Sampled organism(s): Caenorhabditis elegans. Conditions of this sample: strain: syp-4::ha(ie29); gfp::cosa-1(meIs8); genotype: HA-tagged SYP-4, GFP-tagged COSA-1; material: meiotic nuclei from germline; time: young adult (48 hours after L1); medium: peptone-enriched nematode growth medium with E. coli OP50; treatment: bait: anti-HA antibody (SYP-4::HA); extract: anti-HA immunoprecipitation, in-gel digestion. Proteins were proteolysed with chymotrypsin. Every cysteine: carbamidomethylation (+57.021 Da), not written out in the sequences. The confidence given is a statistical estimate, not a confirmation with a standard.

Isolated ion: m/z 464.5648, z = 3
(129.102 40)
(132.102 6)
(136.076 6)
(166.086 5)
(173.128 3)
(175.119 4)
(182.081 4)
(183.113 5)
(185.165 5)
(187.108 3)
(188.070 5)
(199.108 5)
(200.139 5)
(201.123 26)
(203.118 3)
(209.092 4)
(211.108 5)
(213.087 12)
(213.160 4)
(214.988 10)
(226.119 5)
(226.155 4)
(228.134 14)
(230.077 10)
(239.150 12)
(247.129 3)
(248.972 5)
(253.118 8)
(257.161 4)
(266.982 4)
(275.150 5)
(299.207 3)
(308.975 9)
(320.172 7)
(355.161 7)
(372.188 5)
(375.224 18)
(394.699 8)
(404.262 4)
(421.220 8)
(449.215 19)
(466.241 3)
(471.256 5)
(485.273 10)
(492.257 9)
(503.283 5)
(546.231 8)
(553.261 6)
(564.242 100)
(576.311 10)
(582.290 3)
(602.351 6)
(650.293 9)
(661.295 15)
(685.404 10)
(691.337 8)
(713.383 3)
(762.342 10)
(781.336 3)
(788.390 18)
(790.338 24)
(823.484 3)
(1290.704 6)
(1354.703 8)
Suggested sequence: RYEDPEVQKDL
Confidence: secure
PTMs: none | Chemical formula: C60H94N16O22 | Intensity explained: 43% | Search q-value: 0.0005 | Source protein: Heat shock protein hsp-6 (hsp-6, P11141) | Location: 105-115 | Peptide ends: one end was not made by the enzyme
Explained peaks: 132.102: y1, 247.129: y2, 375.224: y3, 503.283: y4, 602.351: y5, 320.172: b2, 449.215: b3, 564.242: b4, 661.295: b5, 790.338: b6, 485.273: y4-18, 713.383: y6-18, 546.231: b4-18, 421.220: a3, 762.342: a6, 372.188: int(QKD), 471.256: int(VQKD), 136.076: immonium Y